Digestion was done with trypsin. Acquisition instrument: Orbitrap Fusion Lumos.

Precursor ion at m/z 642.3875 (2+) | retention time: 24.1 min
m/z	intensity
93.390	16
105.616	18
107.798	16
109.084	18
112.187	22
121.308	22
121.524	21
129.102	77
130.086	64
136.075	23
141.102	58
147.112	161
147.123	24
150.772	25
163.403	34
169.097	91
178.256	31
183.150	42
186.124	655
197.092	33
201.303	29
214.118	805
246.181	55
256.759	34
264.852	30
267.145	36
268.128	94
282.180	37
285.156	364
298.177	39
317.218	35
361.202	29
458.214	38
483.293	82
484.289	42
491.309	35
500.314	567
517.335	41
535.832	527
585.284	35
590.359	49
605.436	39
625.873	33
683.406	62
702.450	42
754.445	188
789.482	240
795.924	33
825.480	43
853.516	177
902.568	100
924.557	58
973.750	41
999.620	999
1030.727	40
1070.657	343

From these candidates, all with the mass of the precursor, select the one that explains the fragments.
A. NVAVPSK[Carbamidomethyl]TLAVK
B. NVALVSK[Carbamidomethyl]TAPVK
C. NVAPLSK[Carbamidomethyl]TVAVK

Answer: C, NVAPLSK[Carbamidomethyl]TVAVK.

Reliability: 90%
Assigned peaks: 147.112: y1 | 246.181: y2 | 317.218: y3 | 517.335: y5 | 702.450: y6 | 789.482: y7 | 902.568: y8 | 999.620: y9 | 500.314: y9^2+ | 1070.657: y10 | 535.832: y10^2+ | 214.118: b2 | 285.156: b3 | 129.102: y1-18 | 130.086: y1-17 | 491.309: y9-18^2+ | 197.092: b2-17 | 267.145: b3-18 | 268.128: b3-17 | 186.124: a2 | 141.102: AP-28 internal | 169.097: AP internal | 282.180: APL internal | 298.177: PLS internal | 483.293: PLSK[Carbamidomethyl] internal | 683.406: PLSK[Carbamidomethyl]TV internal